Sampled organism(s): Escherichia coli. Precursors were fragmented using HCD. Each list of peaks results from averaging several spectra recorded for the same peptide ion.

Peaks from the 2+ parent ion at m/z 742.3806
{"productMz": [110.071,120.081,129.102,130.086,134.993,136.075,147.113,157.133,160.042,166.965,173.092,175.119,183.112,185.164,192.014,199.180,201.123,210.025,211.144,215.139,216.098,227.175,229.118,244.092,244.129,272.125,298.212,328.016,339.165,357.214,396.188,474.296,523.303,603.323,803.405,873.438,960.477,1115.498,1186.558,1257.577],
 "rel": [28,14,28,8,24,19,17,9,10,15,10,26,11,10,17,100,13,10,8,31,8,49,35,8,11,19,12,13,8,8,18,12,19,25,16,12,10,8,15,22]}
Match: Q(-17.03)LNGATIAEPAPYR [90%]
Formula: C66H102N18O21
Monoisotopic mass: 1482.7467 Da
Stretches of unproven order: Q1-N3, A5-I7, A8-E9, P10-Y13
Peak identities: 136.075 Imm-Y, 175.119 y1, 339.165 b3, 396.188 b4, 603.323 y5, 803.405 y7, 960.477 b10-H2O